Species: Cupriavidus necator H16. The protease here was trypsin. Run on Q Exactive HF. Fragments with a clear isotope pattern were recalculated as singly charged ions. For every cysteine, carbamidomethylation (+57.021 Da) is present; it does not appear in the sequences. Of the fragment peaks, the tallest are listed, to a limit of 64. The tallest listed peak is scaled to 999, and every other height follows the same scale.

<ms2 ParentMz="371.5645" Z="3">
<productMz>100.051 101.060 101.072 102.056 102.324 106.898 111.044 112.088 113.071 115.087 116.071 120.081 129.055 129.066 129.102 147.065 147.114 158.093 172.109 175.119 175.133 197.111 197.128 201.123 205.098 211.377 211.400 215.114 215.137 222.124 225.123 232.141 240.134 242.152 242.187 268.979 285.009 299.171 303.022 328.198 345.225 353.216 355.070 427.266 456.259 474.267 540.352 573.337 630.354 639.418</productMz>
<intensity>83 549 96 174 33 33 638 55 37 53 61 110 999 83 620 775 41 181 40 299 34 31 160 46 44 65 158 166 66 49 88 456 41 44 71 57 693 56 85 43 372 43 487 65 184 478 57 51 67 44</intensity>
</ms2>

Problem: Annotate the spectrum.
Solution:
- y1, 175.119
- y2, 232.141
- y3, 345.225
- y4, 474.267
- y5, 573.337
- y6, 630.354
- b2, 242.187
- b5, 540.352
- b6, 639.418
- y1-NH3, 158.093
- y2-NH3, 215.114
- y3-NH3, 328.198
- y4-H2O, 456.259
- b3-NH3, 353.216
- QLG internal, 299.171
- KQLG internal, 427.266
- imm Q, 101.072
- imm E, 102.056
- imm R-NH3, 112.088

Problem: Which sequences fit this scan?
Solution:
* LKQLGVELGR (almost certain)

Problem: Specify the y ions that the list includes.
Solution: y1, y2, y3, y4, y5 and y6.

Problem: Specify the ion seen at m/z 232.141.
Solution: The m/z 232.141 peak is y2, meaning the last 2 residues (GR), charge 1+.

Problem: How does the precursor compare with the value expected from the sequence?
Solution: The calculated m/z equals 371.5644; accordingly, the error equals +0.3 ppm.

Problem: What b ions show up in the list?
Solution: b2, b5 and b6.